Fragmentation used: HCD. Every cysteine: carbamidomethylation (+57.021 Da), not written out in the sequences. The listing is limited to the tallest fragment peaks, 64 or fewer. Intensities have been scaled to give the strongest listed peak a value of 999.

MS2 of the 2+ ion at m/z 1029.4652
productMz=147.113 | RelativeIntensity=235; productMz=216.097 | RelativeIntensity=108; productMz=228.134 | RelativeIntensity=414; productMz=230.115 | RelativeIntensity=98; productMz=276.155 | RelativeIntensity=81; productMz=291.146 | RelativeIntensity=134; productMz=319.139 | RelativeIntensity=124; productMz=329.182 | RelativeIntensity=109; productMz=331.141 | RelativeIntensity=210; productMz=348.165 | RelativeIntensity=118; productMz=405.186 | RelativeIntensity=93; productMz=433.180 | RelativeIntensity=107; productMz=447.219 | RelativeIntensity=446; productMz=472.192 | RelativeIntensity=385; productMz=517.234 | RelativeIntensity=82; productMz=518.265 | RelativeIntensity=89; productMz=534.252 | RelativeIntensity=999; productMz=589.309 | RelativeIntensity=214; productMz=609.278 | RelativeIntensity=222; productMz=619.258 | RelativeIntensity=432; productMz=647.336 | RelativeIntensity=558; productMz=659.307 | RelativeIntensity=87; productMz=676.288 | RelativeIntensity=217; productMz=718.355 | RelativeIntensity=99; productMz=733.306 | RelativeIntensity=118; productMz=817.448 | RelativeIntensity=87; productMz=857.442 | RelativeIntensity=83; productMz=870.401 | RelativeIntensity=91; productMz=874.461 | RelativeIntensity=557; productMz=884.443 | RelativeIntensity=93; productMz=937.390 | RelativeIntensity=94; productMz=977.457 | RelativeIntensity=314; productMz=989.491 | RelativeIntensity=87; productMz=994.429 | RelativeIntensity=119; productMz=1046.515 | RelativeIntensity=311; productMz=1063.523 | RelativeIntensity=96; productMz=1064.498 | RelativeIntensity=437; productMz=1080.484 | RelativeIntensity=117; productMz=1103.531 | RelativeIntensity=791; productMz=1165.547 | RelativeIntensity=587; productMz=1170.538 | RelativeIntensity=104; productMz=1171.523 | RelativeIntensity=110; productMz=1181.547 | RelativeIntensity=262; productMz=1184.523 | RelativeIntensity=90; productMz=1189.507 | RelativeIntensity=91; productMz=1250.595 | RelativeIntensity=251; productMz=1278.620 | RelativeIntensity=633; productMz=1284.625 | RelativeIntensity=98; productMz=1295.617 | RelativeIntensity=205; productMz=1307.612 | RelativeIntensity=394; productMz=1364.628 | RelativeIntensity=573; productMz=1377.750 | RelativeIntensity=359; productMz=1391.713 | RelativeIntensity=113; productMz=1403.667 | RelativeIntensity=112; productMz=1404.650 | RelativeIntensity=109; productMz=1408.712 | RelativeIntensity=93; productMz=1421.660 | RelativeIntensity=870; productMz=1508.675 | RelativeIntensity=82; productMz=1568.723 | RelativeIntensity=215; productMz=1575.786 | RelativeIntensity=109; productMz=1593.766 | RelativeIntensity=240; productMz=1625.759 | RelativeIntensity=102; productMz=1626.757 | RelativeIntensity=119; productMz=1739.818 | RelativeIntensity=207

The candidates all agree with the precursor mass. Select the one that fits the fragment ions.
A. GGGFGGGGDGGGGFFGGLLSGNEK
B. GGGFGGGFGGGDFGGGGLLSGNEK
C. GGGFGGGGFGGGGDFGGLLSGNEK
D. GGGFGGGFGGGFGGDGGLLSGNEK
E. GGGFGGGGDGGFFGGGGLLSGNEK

Best fit: D
Series b and y, matched ions: 13 for A, 17 for B, 16 for C, 20 for D and 13 for E.

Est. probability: 0.99
Annotation:
* 147.113 = y1
* 228.134 = internal GGL
* 276.155 = y2
* 291.146 = a4
* 319.139 = b4
* 405.186 = a6
* 433.180 = b6
* 447.219 = y4
* 472.192 = b7-H2O
* 517.234 = y5-NH3
* 534.252 = y5
* 619.258 = b8-H2O
* 647.336 = y6
* 676.288 = b9-H2O
* 733.306 = b10-H2O
* 817.448 = y8
* 857.442 = y9-NH3
* 870.401 = y20²⁺
* 874.461 = y9
* 937.390 = b12-H2O
* 989.491 = y10
* 994.429 = b13-H2O
* 1046.515 = y11
* 1103.531 = y12
* 1250.595 = y13
* 1307.612 = y14
* 1364.628 = y15
* 1403.667 = y16-H2O
* 1404.650 = y16-NH3
* 1421.660 = y16
* 1568.723 = y17
* 1625.759 = y18
* 1626.757 = y18 isotope
* 1739.818 = y20